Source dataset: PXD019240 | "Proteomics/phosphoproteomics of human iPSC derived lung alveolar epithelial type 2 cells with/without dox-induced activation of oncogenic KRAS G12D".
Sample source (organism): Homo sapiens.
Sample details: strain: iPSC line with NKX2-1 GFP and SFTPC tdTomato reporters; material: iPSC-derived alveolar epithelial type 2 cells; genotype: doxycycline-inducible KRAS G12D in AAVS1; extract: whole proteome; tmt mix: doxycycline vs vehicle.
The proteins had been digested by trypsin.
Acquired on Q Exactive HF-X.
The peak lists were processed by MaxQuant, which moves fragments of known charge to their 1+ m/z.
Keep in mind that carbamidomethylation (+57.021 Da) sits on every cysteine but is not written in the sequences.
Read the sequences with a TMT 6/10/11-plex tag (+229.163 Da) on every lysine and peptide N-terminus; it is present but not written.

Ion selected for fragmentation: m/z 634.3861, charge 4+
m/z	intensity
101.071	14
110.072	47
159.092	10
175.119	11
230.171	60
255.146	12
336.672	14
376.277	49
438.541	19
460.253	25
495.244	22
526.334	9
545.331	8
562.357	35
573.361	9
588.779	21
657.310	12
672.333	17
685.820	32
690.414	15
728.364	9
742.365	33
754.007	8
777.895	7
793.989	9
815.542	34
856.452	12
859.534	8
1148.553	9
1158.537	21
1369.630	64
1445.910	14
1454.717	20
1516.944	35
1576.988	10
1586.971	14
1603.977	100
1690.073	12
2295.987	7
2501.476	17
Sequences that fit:
  SQKKNTAASLQQWK, 90%
Molecular formula: C102[13C]16H196N26[15N]4O30
Calculated mass: 2533.5152 Da
Precursor error: +0.0 ppm
Intensity explained: 40%
Bond coverage: 6 of 13
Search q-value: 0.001
Organism: Homo sapiens
Fragment matches: 1603.977 [b9] | 230.171 [whole tag] | 376.277 [y1] | 562.357 [y2] | 1516.944 [b8] | 690.414 [y3] | 101.071 [imm(Q)] | 1445.910 [b7] | 159.092 [imm(W)] | 573.361 [internal KNT] | 545.331 [y2-NH3]